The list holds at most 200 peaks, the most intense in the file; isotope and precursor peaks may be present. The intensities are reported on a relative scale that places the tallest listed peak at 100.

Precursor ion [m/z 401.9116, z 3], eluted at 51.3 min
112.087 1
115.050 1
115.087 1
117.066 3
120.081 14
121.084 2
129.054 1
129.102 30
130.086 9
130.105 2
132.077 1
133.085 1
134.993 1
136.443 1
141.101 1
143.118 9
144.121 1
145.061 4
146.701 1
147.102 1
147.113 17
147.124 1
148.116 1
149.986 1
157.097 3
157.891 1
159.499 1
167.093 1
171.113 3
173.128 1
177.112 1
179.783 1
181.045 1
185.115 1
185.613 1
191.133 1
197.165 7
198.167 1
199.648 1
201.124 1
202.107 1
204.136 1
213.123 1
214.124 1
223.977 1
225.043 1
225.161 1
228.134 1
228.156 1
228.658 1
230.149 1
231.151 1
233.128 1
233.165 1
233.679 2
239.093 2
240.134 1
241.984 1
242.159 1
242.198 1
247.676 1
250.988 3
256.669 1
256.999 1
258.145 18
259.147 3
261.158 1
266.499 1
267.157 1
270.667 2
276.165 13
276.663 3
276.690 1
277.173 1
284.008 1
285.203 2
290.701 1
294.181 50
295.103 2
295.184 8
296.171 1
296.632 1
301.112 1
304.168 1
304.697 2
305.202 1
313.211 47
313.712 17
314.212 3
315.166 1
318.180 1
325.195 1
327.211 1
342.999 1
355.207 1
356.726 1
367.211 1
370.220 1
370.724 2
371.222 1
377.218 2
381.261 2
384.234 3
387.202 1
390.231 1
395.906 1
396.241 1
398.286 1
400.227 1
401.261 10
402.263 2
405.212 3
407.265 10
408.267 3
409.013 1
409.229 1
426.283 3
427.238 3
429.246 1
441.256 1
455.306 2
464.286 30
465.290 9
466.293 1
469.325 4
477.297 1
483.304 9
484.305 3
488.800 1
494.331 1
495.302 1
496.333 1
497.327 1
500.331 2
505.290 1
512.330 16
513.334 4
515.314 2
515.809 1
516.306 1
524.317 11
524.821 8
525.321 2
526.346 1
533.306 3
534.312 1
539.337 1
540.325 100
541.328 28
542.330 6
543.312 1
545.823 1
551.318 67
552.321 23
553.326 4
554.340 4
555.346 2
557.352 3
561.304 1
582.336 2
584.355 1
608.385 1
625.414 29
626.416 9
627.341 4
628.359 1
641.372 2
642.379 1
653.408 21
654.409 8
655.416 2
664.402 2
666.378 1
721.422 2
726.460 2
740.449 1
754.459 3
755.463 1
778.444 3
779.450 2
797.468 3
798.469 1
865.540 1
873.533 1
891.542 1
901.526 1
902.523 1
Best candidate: GVRIGGISGIFK [very strong, 99%]
Modifications: none | Monoisotopic mass: 1202.7135 Da | Mass error: -0.5 ppm | Explained intensity: 78% | Bond coverage: 9 of 11 | Protein: Lariat debranching enzyme (DBR1, Q9UK59) | Residues: 117-128 | Order not fixed by the main ion series: G1-V2, R3-I4
Explained peaks: b6+ = 540.325; y5+ = 551.318; y2+ = 294.181; y4+ = 464.286; a2+ = 129.102; a7+ = 625.414; b6+ 13C = 541.328; y5+ 13C = 552.321; b7+ = 653.408; internal GIS = 258.145; y1+ = 147.113; a6+ = 512.330; imm. F = 120.081; y5++ = 276.165; y10++ = 524.317; y3+ = 407.265; a7+ 13C = 626.416; y4+ 13C = 465.290; b5+ = 483.304; y1-NH3+ = 130.086; internal IG-CO = 143.118; y10++ 13C = 524.821; y2+ 13C = 295.184; b7+ 13C = 654.409; b6+ 13C2 = 542.330; a6+ 13C = 513.334; internal SG = 145.061; y5+ 13C2 = 553.326; y3+ 13C = 408.267; internal IG = 171.113; b9+ = 797.468; b4+ = 426.283; b5+ 13C = 484.305; internal SGIF = 405.212; b2+ = 157.097; internal SG-CO = 117.066; y5++ 13C = 276.663; y8+ = 778.444; internal RIGG = 384.234; internal GIS 13C = 259.147; y5-H2O+ = 533.306; y10++ 13C2 = 525.321; y10-H2O++ = 515.314; y6+ = 664.402; a5+ = 455.306; y8+ 13C = 779.450; a3+ = 285.203; a2+ 13C = 130.105; b8++ = 370.724; b6++ = 270.667; b7+ 13C2 = 655.416; y7+ = 721.422; imm. F 13C = 121.084; internal IGG = 228.134; y5-H2O++ = 267.157; y10-NH3++ = 515.809; a4+ = 398.286; internal IF-CO = 233.165; b3-NH3+ = 296.171; y1+ 13C = 148.116; imm. R-NH3 = 112.087; internal GG = 115.050; b9+ 13C = 798.469; b7++ = 327.211; prec-H2O+++ = 395.906; internal GIS-H2O = 240.134; internal IF = 261.158; y5-H2O+ 13C = 534.312; y10-NH3++ 13C = 516.306; internal GIF = 318.180; b8++ 13C = 371.222; y4+ 13C2 = 466.293; internal IG-CO 13C = 144.121; internal IS = 201.124; prec-H2O+++ 13C = 396.241; internal GGIS = 315.166; y3++ = 204.136; b5++ = 242.159; internal IS-CO = 173.128

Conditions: The biological source of the sample is Homo sapiens. Enzyme: trypsin. Peptides were fragmented with HCD.